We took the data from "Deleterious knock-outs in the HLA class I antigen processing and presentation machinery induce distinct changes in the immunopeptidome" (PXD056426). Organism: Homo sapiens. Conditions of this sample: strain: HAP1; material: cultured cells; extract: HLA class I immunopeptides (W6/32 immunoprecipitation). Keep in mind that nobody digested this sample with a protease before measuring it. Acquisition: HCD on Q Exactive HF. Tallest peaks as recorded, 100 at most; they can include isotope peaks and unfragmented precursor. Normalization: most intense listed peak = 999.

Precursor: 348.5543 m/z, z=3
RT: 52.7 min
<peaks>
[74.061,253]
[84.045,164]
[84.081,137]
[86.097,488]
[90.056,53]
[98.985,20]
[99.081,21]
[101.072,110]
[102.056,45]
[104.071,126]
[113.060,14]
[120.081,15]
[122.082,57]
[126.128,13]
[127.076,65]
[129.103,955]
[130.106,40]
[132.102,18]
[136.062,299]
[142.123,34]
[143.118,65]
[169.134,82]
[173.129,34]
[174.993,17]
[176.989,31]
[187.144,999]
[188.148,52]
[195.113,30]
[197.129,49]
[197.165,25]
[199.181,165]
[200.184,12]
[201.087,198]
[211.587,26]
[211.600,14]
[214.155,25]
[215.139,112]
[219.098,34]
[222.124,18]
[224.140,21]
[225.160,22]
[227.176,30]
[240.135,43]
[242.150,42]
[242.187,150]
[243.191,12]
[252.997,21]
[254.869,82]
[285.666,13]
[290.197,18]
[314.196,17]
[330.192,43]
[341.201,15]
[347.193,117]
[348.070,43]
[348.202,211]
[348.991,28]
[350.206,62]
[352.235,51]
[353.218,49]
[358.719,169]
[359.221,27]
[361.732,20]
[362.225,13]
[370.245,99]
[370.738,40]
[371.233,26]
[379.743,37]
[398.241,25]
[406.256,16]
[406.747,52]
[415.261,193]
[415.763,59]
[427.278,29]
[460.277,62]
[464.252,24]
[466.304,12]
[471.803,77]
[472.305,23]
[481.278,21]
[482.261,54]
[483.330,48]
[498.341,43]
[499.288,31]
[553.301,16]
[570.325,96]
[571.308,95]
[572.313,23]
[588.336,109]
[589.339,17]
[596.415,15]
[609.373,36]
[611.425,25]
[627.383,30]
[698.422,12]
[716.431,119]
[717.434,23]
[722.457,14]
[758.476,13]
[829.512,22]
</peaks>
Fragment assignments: y1 +A at 90.06, y2 +E at 219.10, y4 +LK at 460.28, y5 +Q at 588.34, y6 +K at 716.43, y6++ at 358.72, y7 +L at 829.51, y7++ at 415.26, y8++ +L at 471.80, b2 +TL at 215.14, y2-H2O at 201.09, y5-H2O at 570.33, y5-NH3 at 571.31, y5-H2O++ at 285.67, y6-H2O at 698.42, y6-NH3++ at 350.21, y7-H2O++ at 406.26, y7-NH3++ at 406.75, b2-H2O at 197.13, a1 at 74.06, a2 at 187.14, int LL-CO at 199.18, int QL-CO at 214.16, int LL at 227.18, int QL at 242.15, int LK at 242.19, int LKQ at 370.25, int LLKQ at 483.33, int KQLK at 498.34, int QLKE at 499.29, E-H2O immonium at 84.05, K-NH3 immonium at 84.08, L/I immonium at 86.10, Q immonium at 101.07, E immonium at 102.06, a2 iso1 at 188.15, int LL-CO iso1 at 200.18, int LK iso1 at 243.19, y6++ iso1 at 359.22, y7++ iso1 at 415.76, y8++ iso1 at 472.31, y5-NH3 iso1 at 572.31, y5 iso1 at 589.34, y6 iso1 at 717.43
Match: TLLKQLKEA
Match probability: 0.99
Competing matches: none
Mods: none
Precursor mass error: +2.3 ppm
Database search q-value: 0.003
Protein: Asparagine synthetase [glutamine-hydrolyzing] (ASNS, P08243)
Protein's organism: Homo sapiens